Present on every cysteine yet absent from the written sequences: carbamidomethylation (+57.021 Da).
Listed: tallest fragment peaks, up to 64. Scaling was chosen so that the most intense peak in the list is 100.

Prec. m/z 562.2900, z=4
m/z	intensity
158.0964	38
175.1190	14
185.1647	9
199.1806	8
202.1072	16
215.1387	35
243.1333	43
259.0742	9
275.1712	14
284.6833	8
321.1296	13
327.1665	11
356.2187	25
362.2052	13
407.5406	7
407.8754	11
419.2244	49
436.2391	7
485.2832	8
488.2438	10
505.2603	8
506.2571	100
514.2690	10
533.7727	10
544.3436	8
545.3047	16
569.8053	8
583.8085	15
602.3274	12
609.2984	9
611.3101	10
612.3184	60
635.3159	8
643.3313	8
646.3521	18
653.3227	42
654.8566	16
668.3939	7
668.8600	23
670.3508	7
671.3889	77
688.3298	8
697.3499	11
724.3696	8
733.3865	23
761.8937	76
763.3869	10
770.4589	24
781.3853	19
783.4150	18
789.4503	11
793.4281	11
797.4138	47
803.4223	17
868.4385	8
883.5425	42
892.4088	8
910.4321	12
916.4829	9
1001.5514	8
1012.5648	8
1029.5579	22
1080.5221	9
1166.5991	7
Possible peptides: unknown

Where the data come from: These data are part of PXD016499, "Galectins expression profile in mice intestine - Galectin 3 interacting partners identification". Sampled organism(s): Mus musculus. Sample conditions: strain: C57BL/6; material: jejunum enterocytes. Proteins were cut into peptides with trypsin. Fragmentation was carried out by HCD.